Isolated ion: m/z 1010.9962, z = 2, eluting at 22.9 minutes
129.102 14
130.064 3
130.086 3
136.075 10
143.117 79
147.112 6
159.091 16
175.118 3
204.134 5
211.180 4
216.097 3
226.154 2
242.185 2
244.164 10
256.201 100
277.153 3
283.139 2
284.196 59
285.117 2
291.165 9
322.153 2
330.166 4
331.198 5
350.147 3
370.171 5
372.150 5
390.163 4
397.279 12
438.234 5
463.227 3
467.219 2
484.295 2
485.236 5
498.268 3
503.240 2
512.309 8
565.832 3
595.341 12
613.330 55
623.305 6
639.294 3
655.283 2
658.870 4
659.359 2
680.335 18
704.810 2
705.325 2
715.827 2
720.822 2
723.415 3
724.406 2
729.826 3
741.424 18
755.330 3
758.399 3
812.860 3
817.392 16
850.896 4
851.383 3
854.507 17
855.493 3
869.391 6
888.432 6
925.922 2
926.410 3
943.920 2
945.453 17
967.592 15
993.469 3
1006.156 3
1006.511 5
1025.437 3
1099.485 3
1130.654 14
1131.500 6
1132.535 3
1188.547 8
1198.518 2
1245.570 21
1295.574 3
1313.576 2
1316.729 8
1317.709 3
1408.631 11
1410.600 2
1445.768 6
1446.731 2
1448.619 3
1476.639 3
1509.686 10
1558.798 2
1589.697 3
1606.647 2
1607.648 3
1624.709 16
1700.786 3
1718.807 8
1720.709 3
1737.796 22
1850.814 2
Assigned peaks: {"y1 +K": 147.112, "y2 +G": 204.134, "y3 +S": 291.165, "y4 +F": 438.234, "y7 +GGA": 623.305, "y8 +G": 680.335, "y9 +H": 817.392, "y10 +A": 888.432, "y11 +G": 945.453, "y13 +GW": 1188.547, "y14 +G": 1245.570, "y15 +Y": 1408.631, "y15(2+)": 704.810, "y16 +T": 1509.686, "y17 +D": 1624.709, "y17(2+)": 812.860, "y18 +I": 1737.796, "y18(2+)": 869.391, "b2 +(+57.02)-II": 284.196, "b3 +I": 397.279, "b4 +D": 512.309, "y1-H2O": 129.102, "y1-NH3": 130.086, "b5-H2O": 595.341, "b6-H2O": 758.399, "a1": 143.117, "a2": 256.201, "int IDT": 330.166, "Imm-Y": 136.075, "Imm-W": 159.091}
Leading candidate: (+57.02)-IIIDTYGGWGAHGGGAFSGK
Est. probability: 0.70
Alternative assignments: none of these (prob. 0.30)
Neutral mass: 2019.978 Da

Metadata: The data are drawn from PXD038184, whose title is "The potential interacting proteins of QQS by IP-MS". Biological source: Arabidopsis thaliana. The sample: material: anthers; time: flower stage 12-15; extract: immunoprecipitate. Proteolysis: trypsin. Setup: LTQ, HCD.